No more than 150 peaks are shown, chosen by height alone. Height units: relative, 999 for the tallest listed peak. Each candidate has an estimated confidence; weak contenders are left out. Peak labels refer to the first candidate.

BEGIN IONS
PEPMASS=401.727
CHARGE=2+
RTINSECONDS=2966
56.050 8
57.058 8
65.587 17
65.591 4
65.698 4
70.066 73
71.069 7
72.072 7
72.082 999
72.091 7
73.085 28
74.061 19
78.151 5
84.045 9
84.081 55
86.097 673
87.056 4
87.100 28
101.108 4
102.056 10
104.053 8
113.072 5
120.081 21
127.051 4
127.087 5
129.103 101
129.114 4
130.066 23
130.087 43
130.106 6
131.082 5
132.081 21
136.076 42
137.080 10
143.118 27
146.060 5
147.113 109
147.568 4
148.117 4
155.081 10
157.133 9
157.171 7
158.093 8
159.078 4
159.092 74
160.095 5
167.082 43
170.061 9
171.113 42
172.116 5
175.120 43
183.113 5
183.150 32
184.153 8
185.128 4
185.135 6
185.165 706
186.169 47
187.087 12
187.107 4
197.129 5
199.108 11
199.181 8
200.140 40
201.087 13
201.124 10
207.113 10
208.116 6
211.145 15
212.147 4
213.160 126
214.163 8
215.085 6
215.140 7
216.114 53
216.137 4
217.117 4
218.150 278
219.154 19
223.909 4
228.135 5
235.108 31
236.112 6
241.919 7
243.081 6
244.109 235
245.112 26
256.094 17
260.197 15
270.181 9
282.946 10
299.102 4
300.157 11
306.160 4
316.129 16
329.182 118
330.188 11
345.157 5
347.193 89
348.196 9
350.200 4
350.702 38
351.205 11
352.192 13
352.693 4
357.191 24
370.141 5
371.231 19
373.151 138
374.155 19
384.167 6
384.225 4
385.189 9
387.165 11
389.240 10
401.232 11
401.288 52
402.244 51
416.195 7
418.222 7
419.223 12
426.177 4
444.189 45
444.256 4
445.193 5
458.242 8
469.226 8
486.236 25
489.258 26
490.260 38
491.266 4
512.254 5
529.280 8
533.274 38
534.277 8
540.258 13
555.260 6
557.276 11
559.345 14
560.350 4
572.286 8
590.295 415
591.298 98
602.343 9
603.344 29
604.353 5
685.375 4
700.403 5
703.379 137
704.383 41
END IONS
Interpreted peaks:
147.11 → y1
218.15 → y2
347.19 → y3
533.27 → y4
590.30 → y5
703.38 → y6
352.19 → y6++
213.16 → b2
270.18 → b3
129.10 → y1-H2O
130.09 → y1-NH3
200.14 → y2-H2O
201.12 → y2-NH3
329.18 → y3-H2O
572.29 → y5-H2O
685.38 → y6-H2O
185.17 → a2
143.12 → int(LG-CO)
171.11 → int(LG)
201.09 → int(EA)
216.11 → int(GW-CO)
244.11 → int(GW)
316.13 → int(WE)
357.19 → int(LGW)
373.15 → int(GWE)
387.17 → int(WEA)
444.19 → int(GWEA)
486.24 → int(LGWE)
72.08 → Imm-V
84.05 → Imm-E-H2O
84.08 → Imm-K-NH3
86.10 → Imm-L/I
101.11 → Imm-K
102.06 → Imm-E
159.09 → Imm-W
73.09 → Imm-V M+1
87.10 → Imm-L/I M+1
148.12 → y1 M+1
160.10 → Imm-W M+1
172.12 → int(LG) M+1
186.17 → a2 M+1
214.16 → b2 M+1
217.12 → int(GW-CO) M+1
219.15 → y2 M+1
245.11 → int(GW) M+1
330.19 → y3-H2O M+1
348.20 → y3 M+1
352.69 → y6++ M+1
374.16 → int(GWE) M+1
445.19 → int(GWEA) M+1
534.28 → y4 M+1
591.30 → y5 M+1
704.38 → y6 M+1
Best hit: VLGWEAK
Conf.: high
Chemical formula: C38H59N9O10
Explained intensity: 81%
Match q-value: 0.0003
Protein match: UDP-glucose 4-epimerase (galE, D8DXV1)
Location: 316-322
Species: Segatella baroniae
Neutral mass: 801.439 Da
Order taken from the database: none

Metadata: The sample was prepared from Segatella baroniae B14. Experimental condition: strain: B14; material: cells; medium: M2-B. Cleaved with trypsin. Measured on Q Exactive HF (HCD).